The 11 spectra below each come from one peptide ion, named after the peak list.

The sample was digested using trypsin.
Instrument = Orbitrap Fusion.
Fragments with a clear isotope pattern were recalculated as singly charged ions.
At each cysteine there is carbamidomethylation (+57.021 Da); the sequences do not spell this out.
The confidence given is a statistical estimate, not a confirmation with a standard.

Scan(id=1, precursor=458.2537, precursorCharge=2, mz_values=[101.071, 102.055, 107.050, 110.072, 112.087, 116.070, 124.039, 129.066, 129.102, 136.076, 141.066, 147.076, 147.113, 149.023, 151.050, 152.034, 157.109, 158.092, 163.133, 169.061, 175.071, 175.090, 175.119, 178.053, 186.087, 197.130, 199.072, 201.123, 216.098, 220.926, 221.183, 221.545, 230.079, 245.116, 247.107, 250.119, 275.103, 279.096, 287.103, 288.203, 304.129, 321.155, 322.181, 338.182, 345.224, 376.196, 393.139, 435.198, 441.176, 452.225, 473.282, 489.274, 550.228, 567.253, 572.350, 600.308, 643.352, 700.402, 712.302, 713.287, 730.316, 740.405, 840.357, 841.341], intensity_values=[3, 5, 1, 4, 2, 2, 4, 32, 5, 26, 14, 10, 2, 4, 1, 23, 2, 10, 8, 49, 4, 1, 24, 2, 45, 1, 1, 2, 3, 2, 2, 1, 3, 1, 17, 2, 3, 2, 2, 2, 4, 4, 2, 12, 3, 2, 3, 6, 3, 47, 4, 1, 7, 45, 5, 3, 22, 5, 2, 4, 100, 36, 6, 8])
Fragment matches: 175.119 -> y1, 288.203 -> y2, 345.224 -> y3, 473.282 -> y4, 572.350 -> y5, 700.402 -> y6, 216.098 -> b2, 157.109 -> y1-H2O, 158.092 -> y1-NH3, 199.072 -> b2-NH3, 101.071 -> imm(Q), 112.087 -> imm(R-NH3)
First choice: TNQVQGLR
Certainty: 0.90
Also possible: none close
Precursor mass error: -0.6 ppm | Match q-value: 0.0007 | Neutral mass: 914.493 Da

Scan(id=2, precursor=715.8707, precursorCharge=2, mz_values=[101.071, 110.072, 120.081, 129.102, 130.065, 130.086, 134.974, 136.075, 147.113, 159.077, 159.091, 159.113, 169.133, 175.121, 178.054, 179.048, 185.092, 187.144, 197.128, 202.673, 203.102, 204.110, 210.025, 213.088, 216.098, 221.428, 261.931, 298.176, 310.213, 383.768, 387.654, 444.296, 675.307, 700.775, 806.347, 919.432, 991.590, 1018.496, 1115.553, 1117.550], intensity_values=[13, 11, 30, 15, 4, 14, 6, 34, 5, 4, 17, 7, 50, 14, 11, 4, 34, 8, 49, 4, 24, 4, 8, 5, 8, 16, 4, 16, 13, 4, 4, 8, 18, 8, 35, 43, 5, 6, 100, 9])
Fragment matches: 175.121 -> y1, 675.307 -> y5, 806.347 -> y6, 919.432 -> y7, 1018.496 -> y8, 1115.553 -> y9, 203.102 -> b2, 185.092 -> b2-H2O, 298.176 -> b3-H2O, 169.133 -> int(PV-CO), 197.128 -> int(PV), 310.213 -> int(IPV), 136.075 -> imm(Y)
First choice: TTIPVIMSYSYR
Certainty: 0.99
Also possible: none close
Precursor mass error: -0.5 ppm | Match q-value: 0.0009 | Neutral mass: 1429.727 Da

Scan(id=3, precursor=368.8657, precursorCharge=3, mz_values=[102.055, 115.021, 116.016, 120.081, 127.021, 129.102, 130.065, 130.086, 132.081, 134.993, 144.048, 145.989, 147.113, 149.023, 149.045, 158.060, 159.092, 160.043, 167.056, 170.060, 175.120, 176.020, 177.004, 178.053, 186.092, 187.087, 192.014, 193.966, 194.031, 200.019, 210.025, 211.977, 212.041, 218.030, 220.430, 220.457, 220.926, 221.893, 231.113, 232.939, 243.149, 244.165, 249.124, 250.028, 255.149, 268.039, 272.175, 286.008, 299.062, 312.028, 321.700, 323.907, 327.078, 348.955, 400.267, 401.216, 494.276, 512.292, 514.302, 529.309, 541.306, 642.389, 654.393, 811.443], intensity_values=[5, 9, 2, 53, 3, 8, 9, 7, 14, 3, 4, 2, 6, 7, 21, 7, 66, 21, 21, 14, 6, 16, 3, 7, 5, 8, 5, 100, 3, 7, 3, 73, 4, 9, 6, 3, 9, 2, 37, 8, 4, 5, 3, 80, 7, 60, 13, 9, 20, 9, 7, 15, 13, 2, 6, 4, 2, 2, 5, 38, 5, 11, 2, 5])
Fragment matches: 147.113 -> y1, 244.165 -> y2, 400.267 -> y3, 529.309 -> y4, 642.389 -> y5, 321.700 -> y5^2+, 129.102 -> y1-H2O, 130.086 -> y1-NH3, 811.443 -> y6-NH3, 102.055 -> a1, 249.124 -> a2, 120.081 -> imm(F), 159.092 -> imm(W)
First choice: EFWIERPK
Certainty: 0.98
Also possible: none close
Precursor mass error: -1.0 ppm | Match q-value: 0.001 | Neutral mass: 1103.575 Da

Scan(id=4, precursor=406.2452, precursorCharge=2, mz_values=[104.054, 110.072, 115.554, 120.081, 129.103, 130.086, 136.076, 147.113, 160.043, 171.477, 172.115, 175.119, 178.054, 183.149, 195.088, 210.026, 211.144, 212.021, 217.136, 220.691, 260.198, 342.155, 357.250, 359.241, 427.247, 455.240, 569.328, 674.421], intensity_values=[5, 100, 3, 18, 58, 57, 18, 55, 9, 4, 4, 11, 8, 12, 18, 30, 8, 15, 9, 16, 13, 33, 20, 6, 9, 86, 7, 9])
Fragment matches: 147.113 -> y1, 260.198 -> y2, 357.250 -> y3, 674.421 -> y6, 195.088 -> b2, 342.155 -> b3, 455.240 -> b4, 129.103 -> y1-H2O, 130.086 -> y1-NH3, 427.247 -> a4, 183.149 -> int(LP-CO), 211.144 -> int(LP), 110.072 -> imm(H), 120.081 -> imm(F)
First choice: HGFLPLK
Certainty: 0.99
Also possible: none close
Precursor mass error: +0.8 ppm | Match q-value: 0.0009 | Neutral mass: 810.476 Da

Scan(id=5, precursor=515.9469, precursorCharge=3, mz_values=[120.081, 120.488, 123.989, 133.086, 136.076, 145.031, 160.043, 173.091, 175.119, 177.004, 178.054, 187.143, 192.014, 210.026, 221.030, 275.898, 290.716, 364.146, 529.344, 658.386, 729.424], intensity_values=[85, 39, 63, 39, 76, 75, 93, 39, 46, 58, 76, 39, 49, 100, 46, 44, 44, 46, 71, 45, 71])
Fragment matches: 175.119 -> y1, 529.344 -> y5, 658.386 -> y6, 729.424 -> y7, 364.146 -> b3, 136.076 -> imm(Y)
First choice: YAEVPASVAEAIVAR
Certainty: 0.90
Also possible: none close
Precursor mass error: -0.6 ppm | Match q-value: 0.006 | Neutral mass: 1544.819 Da

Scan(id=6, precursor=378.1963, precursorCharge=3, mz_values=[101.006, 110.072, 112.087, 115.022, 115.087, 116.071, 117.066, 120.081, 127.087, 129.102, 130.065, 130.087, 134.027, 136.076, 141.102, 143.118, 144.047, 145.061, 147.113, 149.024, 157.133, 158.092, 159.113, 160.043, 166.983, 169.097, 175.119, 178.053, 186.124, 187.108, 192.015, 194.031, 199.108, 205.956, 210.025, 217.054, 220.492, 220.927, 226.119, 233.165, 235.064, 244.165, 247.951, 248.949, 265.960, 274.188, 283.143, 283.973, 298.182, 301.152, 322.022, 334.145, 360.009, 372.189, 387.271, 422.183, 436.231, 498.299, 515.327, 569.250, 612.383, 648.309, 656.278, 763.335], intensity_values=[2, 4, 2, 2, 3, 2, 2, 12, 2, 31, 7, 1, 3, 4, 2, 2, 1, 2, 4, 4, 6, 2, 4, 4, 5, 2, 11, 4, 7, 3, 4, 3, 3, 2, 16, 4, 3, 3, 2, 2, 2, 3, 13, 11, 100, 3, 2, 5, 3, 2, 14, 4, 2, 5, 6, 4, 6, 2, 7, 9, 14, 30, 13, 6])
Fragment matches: 175.119 -> y1, 436.231 -> y3, 648.309 -> y5, 763.335 -> y6, 158.092 -> y1-NH3, 157.133 -> a2, 372.189 -> parent-H2O^3+, 112.087 -> imm(R-NH3), 120.081 -> imm(F)
First choice: LAGKDPDFNR
Certainty: 0.90
Also possible: none close
Precursor mass error: -0.2 ppm | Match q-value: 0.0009 | Neutral mass: 1131.567 Da

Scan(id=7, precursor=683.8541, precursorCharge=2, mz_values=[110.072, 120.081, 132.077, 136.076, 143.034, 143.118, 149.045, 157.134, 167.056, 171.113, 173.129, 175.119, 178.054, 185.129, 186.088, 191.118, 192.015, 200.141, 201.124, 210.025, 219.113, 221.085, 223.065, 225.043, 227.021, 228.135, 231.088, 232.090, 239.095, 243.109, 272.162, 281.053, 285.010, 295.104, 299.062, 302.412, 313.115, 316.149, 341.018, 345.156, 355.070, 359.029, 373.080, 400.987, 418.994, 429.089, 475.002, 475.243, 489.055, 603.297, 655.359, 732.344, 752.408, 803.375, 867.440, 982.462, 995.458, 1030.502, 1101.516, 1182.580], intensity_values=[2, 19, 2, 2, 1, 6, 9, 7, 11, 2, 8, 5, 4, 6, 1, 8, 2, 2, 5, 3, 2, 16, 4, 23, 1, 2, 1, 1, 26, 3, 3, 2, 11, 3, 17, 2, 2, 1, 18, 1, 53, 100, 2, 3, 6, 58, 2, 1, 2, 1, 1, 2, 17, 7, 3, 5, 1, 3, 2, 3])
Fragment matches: 175.119 -> y1, 655.359 -> y5, 752.408 -> y6, 867.440 -> y7, 982.462 -> y8, 1182.580 -> y10, 185.129 -> b2, 272.162 -> b3, 157.134 -> a2, 120.081 -> imm(F)
First choice: LASLDDPFSVFR
Certainty: 0.90
Also possible: none close
Precursor mass error: +0.6 ppm | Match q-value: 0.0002 | Neutral mass: 1365.694 Da

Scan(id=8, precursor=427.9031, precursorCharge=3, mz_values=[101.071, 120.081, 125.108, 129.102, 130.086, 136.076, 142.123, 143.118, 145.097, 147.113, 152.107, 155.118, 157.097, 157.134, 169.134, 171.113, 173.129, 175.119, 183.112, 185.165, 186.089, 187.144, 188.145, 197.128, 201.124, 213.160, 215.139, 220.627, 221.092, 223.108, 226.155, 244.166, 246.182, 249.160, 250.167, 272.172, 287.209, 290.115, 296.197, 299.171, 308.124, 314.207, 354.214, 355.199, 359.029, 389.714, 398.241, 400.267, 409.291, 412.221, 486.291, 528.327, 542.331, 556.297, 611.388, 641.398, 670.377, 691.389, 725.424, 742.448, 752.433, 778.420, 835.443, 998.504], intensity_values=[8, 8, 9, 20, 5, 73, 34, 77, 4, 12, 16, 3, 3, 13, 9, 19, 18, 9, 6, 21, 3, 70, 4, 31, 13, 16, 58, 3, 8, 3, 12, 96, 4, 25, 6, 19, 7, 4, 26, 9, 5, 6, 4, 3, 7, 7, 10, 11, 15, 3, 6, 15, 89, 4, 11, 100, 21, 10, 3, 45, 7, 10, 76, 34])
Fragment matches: 175.119 -> y1, 272.172 -> y2, 400.267 -> y3, 528.327 -> y4, 691.389 -> y5, 778.420 -> y6, 389.714 -> y6^2+, 835.443 -> y7, 998.504 -> y8, 556.297 -> y9^2+, 171.113 -> b2, 143.118 -> a2, 290.115 -> int(YGS-H2O), 308.124 -> int(YGS), 354.214 -> int(QKP), 101.071 -> imm(Q), 136.076 -> imm(Y)
First choice: GLLYGSYQKPR
Certainty: 0.99
Also possible: none close
Precursor mass error: -0.2 ppm | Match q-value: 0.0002 | Neutral mass: 1280.687 Da

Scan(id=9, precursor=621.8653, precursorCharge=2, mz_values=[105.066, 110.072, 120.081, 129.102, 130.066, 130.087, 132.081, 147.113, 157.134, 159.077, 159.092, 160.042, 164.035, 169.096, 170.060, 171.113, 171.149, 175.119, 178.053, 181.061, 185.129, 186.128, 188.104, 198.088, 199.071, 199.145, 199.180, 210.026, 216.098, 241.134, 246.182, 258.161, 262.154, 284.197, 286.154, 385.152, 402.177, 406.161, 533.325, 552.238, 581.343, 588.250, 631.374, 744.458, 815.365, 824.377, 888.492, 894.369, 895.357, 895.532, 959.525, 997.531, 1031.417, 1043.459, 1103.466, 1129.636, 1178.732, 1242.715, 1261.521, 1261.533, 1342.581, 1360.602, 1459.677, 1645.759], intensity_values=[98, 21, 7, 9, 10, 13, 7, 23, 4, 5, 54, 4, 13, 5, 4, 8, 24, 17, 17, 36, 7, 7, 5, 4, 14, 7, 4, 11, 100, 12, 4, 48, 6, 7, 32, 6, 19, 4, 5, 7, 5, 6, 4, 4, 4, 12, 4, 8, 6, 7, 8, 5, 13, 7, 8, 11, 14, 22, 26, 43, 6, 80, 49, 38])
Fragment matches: 147.113 -> y1, 246.182 -> y2, 888.492 -> y7, 959.525 -> y8, 1129.636 -> y10, 171.113 -> b2, 284.197 -> b3, 997.531 -> b9, 129.102 -> y1-H2O, 130.087 -> y1-NH3, 895.532 -> y8-CH4SO, 1242.715 -> parent
First choice: LGLAM(+15.99)ERPLVK
Certainty: 0.90
Also possible: none close
Precursor mass error: -0.4 ppm | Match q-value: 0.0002 | Neutral mass: 1241.716 Da

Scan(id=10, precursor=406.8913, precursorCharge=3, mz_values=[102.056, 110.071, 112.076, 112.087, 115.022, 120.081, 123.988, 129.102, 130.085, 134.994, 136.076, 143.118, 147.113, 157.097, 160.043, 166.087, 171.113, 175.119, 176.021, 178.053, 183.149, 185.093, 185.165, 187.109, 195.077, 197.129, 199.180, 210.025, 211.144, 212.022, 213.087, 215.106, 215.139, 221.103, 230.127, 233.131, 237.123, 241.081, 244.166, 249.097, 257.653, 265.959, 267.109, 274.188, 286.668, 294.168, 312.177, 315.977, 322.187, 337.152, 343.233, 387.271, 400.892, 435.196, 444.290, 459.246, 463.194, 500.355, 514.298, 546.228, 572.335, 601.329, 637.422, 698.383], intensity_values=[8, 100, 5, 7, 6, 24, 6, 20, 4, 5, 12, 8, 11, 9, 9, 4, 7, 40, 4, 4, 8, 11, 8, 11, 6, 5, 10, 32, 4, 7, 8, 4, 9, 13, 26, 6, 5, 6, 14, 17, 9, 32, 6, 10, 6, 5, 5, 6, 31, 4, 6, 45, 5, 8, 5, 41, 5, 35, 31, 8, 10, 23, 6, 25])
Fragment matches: 175.119 -> y1, 274.188 -> y2, 387.271 -> y3, 500.355 -> y4, 267.109 -> b2, 249.097 -> b2-H2O, 463.194 -> b4-H2O, 102.056 -> a1, 400.892 -> parent-H2O^3+, 110.071 -> imm(H), 112.087 -> imm(R-NH3)
First choice: EHDVTHILVR
Certainty: 0.99
Also possible: none close
Precursor mass error: +0.3 ppm | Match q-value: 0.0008 | Neutral mass: 1217.652 Da

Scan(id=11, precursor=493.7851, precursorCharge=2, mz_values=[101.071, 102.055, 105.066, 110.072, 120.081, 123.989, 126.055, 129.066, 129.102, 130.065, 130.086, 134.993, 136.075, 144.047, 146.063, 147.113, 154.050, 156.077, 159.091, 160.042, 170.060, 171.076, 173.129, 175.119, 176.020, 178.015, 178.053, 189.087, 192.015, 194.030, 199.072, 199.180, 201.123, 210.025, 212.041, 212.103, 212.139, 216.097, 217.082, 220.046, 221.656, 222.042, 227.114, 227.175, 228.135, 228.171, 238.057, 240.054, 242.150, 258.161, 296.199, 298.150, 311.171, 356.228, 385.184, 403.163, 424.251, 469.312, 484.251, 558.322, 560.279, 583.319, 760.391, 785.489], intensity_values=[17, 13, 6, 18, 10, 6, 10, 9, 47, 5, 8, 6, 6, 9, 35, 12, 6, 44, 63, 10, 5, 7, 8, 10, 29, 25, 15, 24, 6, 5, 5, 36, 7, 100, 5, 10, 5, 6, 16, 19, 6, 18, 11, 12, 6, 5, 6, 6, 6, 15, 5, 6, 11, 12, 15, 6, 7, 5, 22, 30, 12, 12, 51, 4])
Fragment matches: 175.119 -> y1, 560.279 -> y5, 760.391 -> y7, 227.175 -> b2, 296.199 -> b3-H2O, 199.180 -> a2, 101.071 -> imm(Q), 102.055 -> imm(E)
First choice: LLSLAEQGR
Certainty: 0.90
Also possible: none close
Precursor mass error: +0.0 ppm | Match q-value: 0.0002 | Neutral mass: 985.556 Da